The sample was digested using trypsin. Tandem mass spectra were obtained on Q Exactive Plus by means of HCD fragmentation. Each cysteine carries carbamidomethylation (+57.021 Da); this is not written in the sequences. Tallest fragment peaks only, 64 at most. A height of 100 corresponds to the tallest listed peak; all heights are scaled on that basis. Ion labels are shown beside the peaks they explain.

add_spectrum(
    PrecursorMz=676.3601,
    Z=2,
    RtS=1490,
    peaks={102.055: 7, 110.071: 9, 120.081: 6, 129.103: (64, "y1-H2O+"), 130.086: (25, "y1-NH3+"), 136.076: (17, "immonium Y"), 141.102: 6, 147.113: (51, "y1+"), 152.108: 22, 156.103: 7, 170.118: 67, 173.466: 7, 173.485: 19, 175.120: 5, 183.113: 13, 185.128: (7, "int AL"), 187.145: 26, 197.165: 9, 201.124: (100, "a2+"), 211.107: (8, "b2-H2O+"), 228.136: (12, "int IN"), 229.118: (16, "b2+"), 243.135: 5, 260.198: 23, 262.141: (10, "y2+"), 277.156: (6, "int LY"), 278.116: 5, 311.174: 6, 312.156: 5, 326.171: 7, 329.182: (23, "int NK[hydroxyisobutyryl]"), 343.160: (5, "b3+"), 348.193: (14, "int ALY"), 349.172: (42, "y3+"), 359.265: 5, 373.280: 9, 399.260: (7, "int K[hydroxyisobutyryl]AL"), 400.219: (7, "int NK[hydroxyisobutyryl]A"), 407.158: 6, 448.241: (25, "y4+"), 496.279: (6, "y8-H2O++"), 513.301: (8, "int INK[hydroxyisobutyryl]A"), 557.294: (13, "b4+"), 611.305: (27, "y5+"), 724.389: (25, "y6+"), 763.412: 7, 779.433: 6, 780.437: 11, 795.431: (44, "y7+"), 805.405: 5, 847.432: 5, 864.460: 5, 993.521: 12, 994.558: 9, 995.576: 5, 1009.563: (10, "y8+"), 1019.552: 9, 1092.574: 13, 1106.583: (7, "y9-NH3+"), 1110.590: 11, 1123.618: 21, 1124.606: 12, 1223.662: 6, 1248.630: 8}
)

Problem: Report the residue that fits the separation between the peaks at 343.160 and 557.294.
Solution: With a residue mass of 214.132, lysine (K) with hydroxyisobutyrylation matches the gap of 214.134.

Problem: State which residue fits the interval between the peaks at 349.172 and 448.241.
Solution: The match is valine (V): gap 99.069, residue mass 99.068.

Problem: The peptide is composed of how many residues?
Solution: Residues: 11.

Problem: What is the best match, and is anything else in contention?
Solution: DINK[hydroxyisobutyryl]ALYVSDK, 90%

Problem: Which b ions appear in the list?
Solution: b2, b3 and b4.

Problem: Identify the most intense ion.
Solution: The ion at m/z 201.124 is a2+, corresponding to the first 2 residues (DI), charge 1+, minus CO.

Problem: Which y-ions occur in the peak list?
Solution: y1, y2, y3, y4, y5, y6, y7 and y8.

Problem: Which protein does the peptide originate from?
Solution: Cytosolic 10-formyltetrahydrofolate dehydrogenase (Aldh1l1, Q8R0Y6), residues 842 to 852.